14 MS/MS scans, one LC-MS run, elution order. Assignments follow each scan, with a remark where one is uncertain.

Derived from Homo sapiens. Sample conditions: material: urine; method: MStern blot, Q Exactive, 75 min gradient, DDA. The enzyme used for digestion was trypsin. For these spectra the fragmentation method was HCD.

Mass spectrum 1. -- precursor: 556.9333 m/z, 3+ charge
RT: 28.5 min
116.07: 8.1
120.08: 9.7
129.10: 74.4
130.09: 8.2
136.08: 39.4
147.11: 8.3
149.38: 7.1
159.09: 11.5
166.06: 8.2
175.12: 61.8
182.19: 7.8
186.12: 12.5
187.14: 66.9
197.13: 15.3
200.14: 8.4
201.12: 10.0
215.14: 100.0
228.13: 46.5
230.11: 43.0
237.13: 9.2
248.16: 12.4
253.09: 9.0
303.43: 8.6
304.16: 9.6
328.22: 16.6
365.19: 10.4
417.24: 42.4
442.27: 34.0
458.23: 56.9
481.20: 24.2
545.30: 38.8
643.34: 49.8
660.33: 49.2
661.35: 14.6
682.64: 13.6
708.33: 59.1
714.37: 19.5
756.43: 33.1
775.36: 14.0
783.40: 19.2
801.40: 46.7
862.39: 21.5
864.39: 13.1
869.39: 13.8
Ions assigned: y1 = 175.12, a2 = 200.14, b2 = 228.13, y2 = 304.16, b3 = 365.19, y3 = 417.24, int(HDLD) = 481.20, y4 = 545.30, y5 = 660.33, b6 = 708.33, y6 = 775.36, y7 = 862.39
Assignment: NLHDLDVSDN(+0.98)QLER
Chance of being right: 0.95
Modifications: deamidation on N10

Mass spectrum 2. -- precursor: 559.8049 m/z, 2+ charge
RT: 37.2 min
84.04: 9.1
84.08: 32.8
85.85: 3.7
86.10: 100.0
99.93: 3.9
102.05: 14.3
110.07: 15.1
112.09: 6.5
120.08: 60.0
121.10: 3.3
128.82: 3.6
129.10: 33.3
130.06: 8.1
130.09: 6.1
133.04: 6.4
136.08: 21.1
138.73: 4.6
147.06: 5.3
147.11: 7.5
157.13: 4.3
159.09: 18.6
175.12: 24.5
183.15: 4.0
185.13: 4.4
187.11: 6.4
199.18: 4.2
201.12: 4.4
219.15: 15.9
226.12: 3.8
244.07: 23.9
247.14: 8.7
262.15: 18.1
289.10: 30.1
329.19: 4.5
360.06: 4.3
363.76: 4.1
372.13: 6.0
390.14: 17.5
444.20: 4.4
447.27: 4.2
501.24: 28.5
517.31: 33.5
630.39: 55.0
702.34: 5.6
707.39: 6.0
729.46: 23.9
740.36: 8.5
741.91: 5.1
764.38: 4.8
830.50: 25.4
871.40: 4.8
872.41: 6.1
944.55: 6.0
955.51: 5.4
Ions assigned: imm(L/I) = 86.10, imm(R-NH3) = 112.09, a1 = 147.06, int(IA-CO) = 157.13, y1 = 175.12, int(IA) = 185.13, int(TV) = 201.12, y2 = 262.15, b2 = 289.10, b3-H2O = 372.13, b3 = 390.14, y5 = 517.31, y6 = 630.39, y7 = 729.46, y8 = 830.50, y9 = 944.55
Assignment: (+43.01)-MNTVIAALSR
Chance of being right: 0.99
Modifications: carbamylation on the N-terminus

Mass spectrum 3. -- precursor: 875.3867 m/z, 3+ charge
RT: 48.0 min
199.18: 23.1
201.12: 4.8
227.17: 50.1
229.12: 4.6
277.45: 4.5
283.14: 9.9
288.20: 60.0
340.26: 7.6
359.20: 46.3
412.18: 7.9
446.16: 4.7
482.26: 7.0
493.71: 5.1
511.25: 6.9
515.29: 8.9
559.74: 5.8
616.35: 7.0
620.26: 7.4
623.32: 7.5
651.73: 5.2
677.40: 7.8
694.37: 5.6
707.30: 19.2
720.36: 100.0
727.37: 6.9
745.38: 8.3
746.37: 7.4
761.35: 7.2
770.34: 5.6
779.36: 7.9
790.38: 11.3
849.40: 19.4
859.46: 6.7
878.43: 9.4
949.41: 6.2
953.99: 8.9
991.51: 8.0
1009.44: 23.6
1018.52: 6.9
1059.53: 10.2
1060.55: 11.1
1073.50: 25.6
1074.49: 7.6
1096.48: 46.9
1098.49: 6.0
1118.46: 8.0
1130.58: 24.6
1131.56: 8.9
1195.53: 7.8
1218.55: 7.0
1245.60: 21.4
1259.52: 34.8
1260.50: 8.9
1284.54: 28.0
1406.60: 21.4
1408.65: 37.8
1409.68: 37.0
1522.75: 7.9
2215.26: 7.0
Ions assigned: int(PGQ) = 283.14, y2 = 288.20, int(PGQE) = 412.18, b10++ = 559.74, b5 = 620.26, y5 = 623.32, b6 = 707.30, y6 = 720.36, y7 = 849.40, y8 = 1009.44, y9 = 1096.48, b10 = 1118.46, y10 = 1259.52, y11 = 1406.60
Assignment: DKDNFSPGQEVFYSC(+57.02)EPGYDLR at M+1
Chance of being right: 0.90
Modifications: carbamidomethylation on C15

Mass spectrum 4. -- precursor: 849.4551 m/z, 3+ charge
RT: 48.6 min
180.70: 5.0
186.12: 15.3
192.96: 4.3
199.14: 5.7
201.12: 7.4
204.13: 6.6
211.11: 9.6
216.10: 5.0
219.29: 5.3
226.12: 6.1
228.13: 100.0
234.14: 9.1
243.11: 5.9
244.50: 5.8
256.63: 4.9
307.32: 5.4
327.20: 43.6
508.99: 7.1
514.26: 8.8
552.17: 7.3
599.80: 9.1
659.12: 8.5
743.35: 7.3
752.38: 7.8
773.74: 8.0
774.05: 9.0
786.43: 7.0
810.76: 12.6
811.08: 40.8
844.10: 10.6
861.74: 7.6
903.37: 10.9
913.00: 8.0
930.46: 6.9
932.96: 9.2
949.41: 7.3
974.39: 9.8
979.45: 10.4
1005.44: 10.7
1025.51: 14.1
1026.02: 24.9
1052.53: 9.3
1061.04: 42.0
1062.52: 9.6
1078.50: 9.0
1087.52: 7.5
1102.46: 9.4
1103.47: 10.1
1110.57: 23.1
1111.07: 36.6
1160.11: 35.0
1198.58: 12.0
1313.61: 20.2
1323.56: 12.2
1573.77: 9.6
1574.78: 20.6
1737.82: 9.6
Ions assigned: int(GK) = 186.12, int(VV) = 199.14, b2-NH3 = 211.11, b2 = 228.13, y2 = 234.14, b3 = 327.20, y10++ = 599.80, y20+++ = 773.74, y15++ = 932.96, y17++ = 1025.51, y17++ iso1 = 1026.02, y18-NH3++ = 1052.53, y18++ = 1061.04, y19++ = 1110.57, y19++ iso1 = 1111.07, y20++ = 1160.11, y10 = 1198.58, y11 = 1313.61, y13 = 1573.77
Assignment: VQVVAGKKYFIDFVARETTC(+57.02)SK
Chance of being right: 0.90
Modifications: carbamidomethylation on C20

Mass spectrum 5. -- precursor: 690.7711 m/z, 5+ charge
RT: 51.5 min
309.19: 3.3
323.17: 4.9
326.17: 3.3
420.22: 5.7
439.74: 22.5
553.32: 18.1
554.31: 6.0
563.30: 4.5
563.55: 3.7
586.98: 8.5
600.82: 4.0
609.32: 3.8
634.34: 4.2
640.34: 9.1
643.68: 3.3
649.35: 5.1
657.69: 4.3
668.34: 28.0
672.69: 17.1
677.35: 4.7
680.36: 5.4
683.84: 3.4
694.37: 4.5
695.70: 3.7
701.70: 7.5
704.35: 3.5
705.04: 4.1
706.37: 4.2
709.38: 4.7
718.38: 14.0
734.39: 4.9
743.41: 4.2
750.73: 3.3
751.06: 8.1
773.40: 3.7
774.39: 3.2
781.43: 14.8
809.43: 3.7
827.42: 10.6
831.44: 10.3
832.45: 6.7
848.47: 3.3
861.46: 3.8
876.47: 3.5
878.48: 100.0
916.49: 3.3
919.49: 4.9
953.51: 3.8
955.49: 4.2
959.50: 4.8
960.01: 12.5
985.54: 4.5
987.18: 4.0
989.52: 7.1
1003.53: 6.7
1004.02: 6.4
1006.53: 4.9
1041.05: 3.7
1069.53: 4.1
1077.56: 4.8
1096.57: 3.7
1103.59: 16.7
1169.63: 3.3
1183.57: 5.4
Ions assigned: int(PPQ) = 323.17, int(PLD) = 326.17, int(PPPQ) = 420.22, y7++ = 439.74, y4 = 553.32, y10++ = 600.82, y11-H2O++ = 640.34, y11++ = 649.35, y5 = 668.34, b21+++ = 718.38, b22+++ = 750.73, b22+++ iso1 = 751.06, y6 = 781.43, y15-NH3++ = 831.44, y7-NH3 = 861.46, y7 = 878.48, y8-NH3 = 989.52, b19-H2O++ = 1004.02, y8 = 1006.53, y9 = 1103.59
Assignment: FSSGITGC(+57.02)VKNLVLHSARPGAPPPQPLDLQHR
Chance of being right: 0.90
Modifications: carbamidomethylation on C8

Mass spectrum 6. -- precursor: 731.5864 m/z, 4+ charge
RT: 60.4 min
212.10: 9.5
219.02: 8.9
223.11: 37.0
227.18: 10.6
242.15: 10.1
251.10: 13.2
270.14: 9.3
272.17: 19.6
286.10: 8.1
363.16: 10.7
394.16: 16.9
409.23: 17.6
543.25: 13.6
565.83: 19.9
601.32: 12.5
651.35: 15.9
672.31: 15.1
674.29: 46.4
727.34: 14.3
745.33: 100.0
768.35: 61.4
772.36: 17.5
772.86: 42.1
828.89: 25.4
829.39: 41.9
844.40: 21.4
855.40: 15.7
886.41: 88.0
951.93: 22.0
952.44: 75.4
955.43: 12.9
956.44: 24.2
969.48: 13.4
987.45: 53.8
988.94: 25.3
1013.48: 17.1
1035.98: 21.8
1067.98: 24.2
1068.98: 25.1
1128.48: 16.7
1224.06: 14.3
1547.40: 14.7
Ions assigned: int(AVA) = 242.15, y2 = 272.17, y3 = 409.23, p-NH3++++ = 727.34, y13++ = 772.36, y14++ = 828.89, y14++ iso1 = 829.39, y15++ = 886.41, y16++ = 951.93, y17++ = 987.45
Assignment: (+42.01)-MPNTFM(+15.99)AVAMDLC(+57.02)DRDSPFGSIHPR
Chance of being right: 0.70
Runners-up: (+42.01)-M(+15.99)PNTFMAVAMDLC(+57.02)DRDSPFGSIHPR [0.20]

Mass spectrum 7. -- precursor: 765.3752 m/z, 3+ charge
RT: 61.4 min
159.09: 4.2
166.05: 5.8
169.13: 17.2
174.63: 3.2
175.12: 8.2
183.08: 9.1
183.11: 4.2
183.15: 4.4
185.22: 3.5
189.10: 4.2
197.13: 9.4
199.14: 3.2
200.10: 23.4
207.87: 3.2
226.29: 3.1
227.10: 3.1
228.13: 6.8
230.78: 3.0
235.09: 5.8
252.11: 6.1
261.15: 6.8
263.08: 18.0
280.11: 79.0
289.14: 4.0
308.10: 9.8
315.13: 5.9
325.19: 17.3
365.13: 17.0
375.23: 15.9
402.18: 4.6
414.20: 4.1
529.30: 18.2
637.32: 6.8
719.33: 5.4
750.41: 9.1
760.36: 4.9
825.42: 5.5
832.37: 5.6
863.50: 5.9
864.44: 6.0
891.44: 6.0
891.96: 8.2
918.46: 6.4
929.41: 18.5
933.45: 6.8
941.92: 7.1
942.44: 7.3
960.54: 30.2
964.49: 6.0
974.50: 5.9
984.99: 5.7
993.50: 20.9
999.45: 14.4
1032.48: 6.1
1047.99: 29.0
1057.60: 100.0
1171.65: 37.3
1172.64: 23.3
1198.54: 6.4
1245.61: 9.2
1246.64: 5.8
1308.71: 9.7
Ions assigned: y1 = 175.12, int(QV) = 228.13, int(HN) = 252.11, a2 = 280.11, b2 = 308.10, int(GEQ) = 315.13, b3 = 365.13, y3 = 375.23, int(TYH) = 402.18, int(GEQV) = 414.20, y9++ = 529.30, y5 = 637.32, y6 = 750.41, y7 = 863.50, y15-NH3++ = 891.96, y8 = 960.54, y17-NH3++ = 984.99, y17++ = 993.50, y9 = 1057.60, y10 = 1171.65, y11 = 1308.71
Assignment: C(+57.02)FGEQVTYHNPPLLFDLSR at M+1
Chance of being right: 0.90
Modifications: carbamidomethylation on C1

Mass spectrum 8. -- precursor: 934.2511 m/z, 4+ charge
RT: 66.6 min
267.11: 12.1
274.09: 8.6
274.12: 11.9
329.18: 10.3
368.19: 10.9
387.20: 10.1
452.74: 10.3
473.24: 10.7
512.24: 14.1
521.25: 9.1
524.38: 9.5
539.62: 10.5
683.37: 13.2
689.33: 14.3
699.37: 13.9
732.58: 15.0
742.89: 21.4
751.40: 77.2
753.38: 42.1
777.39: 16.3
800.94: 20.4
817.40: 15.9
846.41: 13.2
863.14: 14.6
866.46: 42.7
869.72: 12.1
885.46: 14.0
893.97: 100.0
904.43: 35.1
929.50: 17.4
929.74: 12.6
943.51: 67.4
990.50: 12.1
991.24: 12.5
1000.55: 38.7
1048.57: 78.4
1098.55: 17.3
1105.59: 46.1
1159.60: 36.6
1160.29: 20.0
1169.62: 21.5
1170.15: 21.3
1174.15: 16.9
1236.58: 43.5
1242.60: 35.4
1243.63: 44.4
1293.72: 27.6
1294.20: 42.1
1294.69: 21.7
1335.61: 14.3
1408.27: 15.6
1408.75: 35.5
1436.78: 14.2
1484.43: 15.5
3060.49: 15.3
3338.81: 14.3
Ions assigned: b3 = 329.18, b4-H2O = 368.19, int(SWI) = 387.20, b12-H2O++ = 689.33, y18+++ = 699.37, y13-NH3++ = 742.89, y13++ = 751.40, b13-H2O++ = 753.38, y14++ = 800.94, y15-NH3++ = 885.46, y15++ = 893.97, p-H2O++++ = 929.50, p-NH3++++ = 929.74, y16++ = 943.51, y18++ = 1048.57, y19++ = 1105.59, y20++ = 1169.62, y22++ = 1293.72
Assignment: EKAGFSWIEVTFKNPLVWVHASPEHVVVTRNR at M+1
Chance of being right: 0.90
Modifications: none

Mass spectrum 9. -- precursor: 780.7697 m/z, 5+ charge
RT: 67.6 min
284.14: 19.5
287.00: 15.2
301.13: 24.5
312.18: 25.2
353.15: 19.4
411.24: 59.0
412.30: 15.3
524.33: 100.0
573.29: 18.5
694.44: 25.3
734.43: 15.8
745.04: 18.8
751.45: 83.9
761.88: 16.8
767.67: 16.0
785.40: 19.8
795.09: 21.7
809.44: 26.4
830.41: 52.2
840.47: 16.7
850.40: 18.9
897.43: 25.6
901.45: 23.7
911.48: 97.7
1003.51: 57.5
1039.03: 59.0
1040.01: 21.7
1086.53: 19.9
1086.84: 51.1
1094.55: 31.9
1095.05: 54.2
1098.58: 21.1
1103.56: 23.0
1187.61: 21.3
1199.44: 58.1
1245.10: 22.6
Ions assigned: int(PW) = 284.14, int(YH) = 301.13, y2 = 312.18, int(QHS) = 353.15, y3 = 411.24, y4 = 524.33, y6 = 694.44, y7-NH3 = 734.43, y7 = 751.45, y21+++ = 830.41, y8 = 911.48, y17++ = 1003.51, y18++ = 1039.03, y27+++ = 1086.84, y19-H2O++ = 1094.55, y19-NH3++ = 1095.05, y19++ = 1103.56, y21++ = 1245.10
Assignment: IVGGWEC(+57.02)EQHSQPWQ(+0.98)AALYHFSTFQC(+57.02)GGILVHR
Chance of being right: 0.60
Runners-up: IVGGWEC(+57.02)EQHSQPWQAALYHFSTFQ(+0.98)C(+57.02)GGILVHR [0.10]; IVGGWEC(+57.02)EQHSQ(+0.98)PWQAALYHFSTFQC(+57.02)GGILVHR [0.10]; IVGGWEC(+57.02)EQ(+0.98)HSQPWQAALYHFSTFQC(+57.02)GGILVHR [0.10]

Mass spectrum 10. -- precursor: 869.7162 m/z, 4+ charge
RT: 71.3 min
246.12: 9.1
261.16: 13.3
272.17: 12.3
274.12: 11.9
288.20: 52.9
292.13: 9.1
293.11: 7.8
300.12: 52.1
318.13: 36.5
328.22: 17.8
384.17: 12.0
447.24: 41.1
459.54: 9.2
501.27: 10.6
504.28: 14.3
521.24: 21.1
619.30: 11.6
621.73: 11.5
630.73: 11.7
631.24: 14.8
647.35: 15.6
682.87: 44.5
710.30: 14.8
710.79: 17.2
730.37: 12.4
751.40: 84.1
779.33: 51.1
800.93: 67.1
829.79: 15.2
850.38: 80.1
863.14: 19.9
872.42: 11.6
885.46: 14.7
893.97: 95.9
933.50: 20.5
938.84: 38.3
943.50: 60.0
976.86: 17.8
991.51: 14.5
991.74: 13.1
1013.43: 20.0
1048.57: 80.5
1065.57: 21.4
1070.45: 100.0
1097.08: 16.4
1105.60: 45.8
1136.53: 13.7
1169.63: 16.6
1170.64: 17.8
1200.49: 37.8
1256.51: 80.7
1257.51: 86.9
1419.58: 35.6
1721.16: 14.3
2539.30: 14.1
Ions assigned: int(GFS-H2O) = 274.12, int(GFS) = 292.13, y13+++ = 501.27, y11++ = 647.35, y12++ = 682.87, b13-H2O++ = 730.37, y13++ = 751.40, y14++ = 800.93, b8-H2O = 872.42, y15-NH3++ = 885.46, y15++ = 893.97, y24+++ = 938.84, y16++ = 943.50, b9 = 991.51, y18++ = 1048.57, y19-NH3++ = 1097.08, y19++ = 1105.60, y20++ = 1169.63
Assignment: AGFSWIEVTFKNPLVWVHASPEHVVVTRNR
Chance of being right: 0.90
Modifications: none

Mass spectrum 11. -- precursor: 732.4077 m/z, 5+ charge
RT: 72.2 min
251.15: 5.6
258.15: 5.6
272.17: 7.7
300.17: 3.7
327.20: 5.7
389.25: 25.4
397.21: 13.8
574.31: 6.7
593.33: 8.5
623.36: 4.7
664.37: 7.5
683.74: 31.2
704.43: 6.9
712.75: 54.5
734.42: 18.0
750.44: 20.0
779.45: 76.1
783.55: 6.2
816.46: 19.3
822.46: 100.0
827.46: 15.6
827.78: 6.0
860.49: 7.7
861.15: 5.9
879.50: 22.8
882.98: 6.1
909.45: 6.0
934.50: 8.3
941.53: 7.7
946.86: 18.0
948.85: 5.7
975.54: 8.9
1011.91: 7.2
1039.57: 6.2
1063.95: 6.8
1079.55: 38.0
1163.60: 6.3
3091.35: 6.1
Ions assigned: int(LH) = 251.15, y5-H2O++ = 300.17, y3 = 389.25, y17+++ = 683.74, y18+++ = 712.75, b6 = 734.42, y19+++ = 750.44, y20+++ = 779.45, y21+++ = 822.46, b17-NH3++ = 909.45, b10 = 1079.55
Assignment: LQELHLSSNGLESLSPEFLRPVPQLRVLDLTR at M+1
Chance of being right: 0.65
Runners-up: LQELHLSSNGLESLSPEFLRPVPQ(+0.98)LRVLDLTR [0.20]; LQELHLSSN(+0.98)GLESLSPEFLRPVPQLRVLDLTR [0.05]

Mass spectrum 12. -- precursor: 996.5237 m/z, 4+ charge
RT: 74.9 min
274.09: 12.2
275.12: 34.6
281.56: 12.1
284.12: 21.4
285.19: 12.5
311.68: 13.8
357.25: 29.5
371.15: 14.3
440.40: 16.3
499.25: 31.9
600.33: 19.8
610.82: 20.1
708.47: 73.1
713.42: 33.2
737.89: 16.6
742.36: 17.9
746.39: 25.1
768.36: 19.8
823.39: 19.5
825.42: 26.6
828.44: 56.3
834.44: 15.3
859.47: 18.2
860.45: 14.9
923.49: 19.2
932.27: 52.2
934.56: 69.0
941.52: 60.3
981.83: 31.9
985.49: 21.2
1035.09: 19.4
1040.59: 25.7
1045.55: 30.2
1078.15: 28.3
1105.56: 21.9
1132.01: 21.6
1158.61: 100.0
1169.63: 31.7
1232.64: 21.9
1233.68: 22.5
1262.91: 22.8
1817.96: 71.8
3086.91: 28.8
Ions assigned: int(PEG) = 284.12, y3 = 357.25, int(PEGS) = 371.15, int(PEGSK) = 499.25, y6 = 600.33, y7 = 713.42, b14-NH3++ = 825.42, y8 = 828.44, y9 = 941.52, y10 = 1040.59, y19++ = 1045.55, y21++ = 1158.61, y11 = 1169.63, y16 = 1817.96
Assignment: AILDKLHNLNSNWFPEGSKPFIYQEVIDLGGEPIK at M+1
Chance of being right: 0.65
Runners-up: AILDKLHN(+0.98)LNSNWFPEGSKPFIYQEVIDLGGEPIK [0.10]; AILDKLHNLN(+0.98)SNWFPEGSKPFIYQEVIDLGGEPIK [0.10]; AILDKLHNLNSN(+0.98)WFPEGSKPFIYQEVIDLGGEPIK [0.05]

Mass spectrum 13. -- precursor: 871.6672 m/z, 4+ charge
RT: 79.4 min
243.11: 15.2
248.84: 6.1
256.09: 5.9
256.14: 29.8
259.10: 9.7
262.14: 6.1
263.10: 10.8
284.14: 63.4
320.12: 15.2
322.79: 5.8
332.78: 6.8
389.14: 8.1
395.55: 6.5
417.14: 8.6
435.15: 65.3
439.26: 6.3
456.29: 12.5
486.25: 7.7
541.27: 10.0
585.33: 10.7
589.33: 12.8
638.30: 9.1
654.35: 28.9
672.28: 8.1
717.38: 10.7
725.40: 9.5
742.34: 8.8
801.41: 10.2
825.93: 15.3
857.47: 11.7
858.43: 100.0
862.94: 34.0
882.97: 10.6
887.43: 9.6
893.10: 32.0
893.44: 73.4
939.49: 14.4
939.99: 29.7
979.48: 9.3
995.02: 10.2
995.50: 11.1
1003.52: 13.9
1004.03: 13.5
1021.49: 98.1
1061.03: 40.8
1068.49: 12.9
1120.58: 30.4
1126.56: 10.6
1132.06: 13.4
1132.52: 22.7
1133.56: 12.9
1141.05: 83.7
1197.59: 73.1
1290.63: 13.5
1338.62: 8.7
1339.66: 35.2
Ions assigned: int(SGN) = 259.10, y2 = 262.14, b3 = 320.12, b4-H2O = 417.14, b4 = 435.15, y5 = 589.33, int(PWIC(+57.02)D) = 672.28, y6 = 717.38, y13++ = 825.93, y21+++ = 893.10, y21+++ iso1 = 893.44, y15++ = 939.49, y15++ iso1 = 939.99, y16++ = 1003.52, y17++ = 1061.03, y18++ = 1141.05, y19++ = 1197.59, y20++ = 1290.63
Assignment: DGFDISGNPWIC(+57.02)DQNLSDLYRWLQAQKDK at M+1
Chance of being right: 0.90
Modifications: carbamidomethylation on C12

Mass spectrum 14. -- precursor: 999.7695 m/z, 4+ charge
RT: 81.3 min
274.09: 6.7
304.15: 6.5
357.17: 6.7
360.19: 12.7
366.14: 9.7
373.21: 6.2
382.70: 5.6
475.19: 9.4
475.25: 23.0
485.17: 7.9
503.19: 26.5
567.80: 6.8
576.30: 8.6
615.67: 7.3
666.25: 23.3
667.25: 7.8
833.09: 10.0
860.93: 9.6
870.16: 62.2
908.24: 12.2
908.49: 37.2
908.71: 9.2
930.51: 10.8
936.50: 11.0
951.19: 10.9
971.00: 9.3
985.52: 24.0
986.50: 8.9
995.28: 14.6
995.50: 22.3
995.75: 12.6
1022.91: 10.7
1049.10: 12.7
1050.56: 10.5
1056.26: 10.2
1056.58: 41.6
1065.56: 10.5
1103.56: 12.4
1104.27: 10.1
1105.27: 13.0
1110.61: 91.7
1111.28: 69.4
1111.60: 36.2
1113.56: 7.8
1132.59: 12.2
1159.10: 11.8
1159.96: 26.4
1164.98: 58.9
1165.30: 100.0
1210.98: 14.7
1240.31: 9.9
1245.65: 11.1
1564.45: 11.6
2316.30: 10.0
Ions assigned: int(IQD) = 357.17, y3 = 360.19, b3 = 366.14, b4-H2O = 485.17, b4 = 503.19, b5 = 666.25, y31++++ = 908.49, p-H2O++++ = 995.28, p-NH3++++ = 995.50, p-NH3++++ iso1 = 995.75, y27+++ = 1022.91, y19++ = 1049.10, y28+++ = 1056.58, y30+++ = 1165.30, y31+++ = 1210.98
Assignment: DYSHYYTTIQDLRDKILGATIEN(+0.98)SRIVLQIDNAR
Chance of being right: 0.20
Runners-up: DYSHYYTTIQDLRDKILGATIENSRIVLQ(+0.98)IDNAR [0.20]; DYSHYYTTIQDLRDKILGATIENSRIVLQIDNAR at M+1 [0.10]; none of these [0.50]